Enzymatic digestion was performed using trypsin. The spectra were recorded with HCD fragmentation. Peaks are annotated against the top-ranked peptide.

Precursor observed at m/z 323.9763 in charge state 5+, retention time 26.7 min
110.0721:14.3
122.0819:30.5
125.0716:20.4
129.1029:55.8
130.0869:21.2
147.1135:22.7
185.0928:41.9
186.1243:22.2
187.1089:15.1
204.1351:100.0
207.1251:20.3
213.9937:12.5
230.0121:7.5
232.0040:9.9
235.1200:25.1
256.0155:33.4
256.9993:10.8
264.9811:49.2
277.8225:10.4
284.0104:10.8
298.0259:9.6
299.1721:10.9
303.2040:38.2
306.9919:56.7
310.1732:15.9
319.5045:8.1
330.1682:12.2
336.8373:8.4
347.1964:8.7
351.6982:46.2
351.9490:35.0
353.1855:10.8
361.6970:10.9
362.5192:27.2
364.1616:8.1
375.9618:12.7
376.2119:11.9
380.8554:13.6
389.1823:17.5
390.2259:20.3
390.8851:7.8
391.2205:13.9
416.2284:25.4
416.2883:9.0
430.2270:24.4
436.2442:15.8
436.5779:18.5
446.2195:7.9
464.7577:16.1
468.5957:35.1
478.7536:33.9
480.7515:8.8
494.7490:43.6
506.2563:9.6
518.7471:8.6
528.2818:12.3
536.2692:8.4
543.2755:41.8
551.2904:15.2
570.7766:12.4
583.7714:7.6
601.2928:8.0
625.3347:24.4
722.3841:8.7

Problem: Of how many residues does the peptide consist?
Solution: Residue count: 14.

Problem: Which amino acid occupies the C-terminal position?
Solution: Lysine [K].

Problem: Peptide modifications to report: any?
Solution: None.

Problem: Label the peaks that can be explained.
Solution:
204.14	y2
129.10	y1-H2O
185.09	a2
303.20	y3
468.60	y12^3
625.33	int. PHRPH
147.11	y1
186.12	y2-H2O
130.09	y1-NH3
390.23	y7^2
436.58	y11^3 iso1
436.24	y11^3
187.11	y2-NH3
110.07	Imm-H
391.22	int. PHR
528.28	int. HRPH
416.29	y4
722.38	int. PPHRPH
536.27	b9^2
364.16	int. PHE

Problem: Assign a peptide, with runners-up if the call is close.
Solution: DPPHRPHPHELVGK [high]